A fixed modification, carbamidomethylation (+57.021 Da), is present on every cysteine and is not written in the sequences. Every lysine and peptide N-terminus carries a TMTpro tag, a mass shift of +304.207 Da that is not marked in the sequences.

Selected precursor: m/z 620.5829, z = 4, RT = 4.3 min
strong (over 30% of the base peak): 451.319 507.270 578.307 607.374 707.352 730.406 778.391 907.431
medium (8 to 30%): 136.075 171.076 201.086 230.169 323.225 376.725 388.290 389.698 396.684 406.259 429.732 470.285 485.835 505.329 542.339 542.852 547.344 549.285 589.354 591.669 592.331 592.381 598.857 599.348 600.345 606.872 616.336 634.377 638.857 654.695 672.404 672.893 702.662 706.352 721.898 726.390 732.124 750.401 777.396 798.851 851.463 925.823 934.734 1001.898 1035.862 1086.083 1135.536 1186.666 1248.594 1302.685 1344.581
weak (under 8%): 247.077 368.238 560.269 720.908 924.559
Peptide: SDAEAEIDMENSKK, secure, 99%
Modifications: only the fixed ones
Calculated mass: 2478.3094 Da
Precursor mass error: -2.8 ppm
Bonds covered: 11 of 13
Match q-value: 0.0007
Species: Homo sapiens
Residues whose order the peaks leave open: S1-D2, S12-K13
Peak annotations: 201.086 int. AE, 451.319 y1, 485.835 y3²⁺, 507.270 b2, 542.852 y4²⁺, 578.307 b3, 591.669 y10³⁺, 598.857 y5-NH3²⁺, 607.374 y5²⁺, 616.336 p-NH3⁴⁺, 672.893 y6²⁺, 707.352 b4, 721.898 y7-NH3²⁺, 730.406 y7²⁺, 778.391 b5, 851.463 y9²⁺, 907.431 b6, 1135.536 b8

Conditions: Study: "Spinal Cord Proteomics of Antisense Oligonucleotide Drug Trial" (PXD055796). Sample organism: Homo sapiens. The digestion used trypsin. The peptide ions were fragmented by HCD; the mass spectrometer was Orbitrap Astral.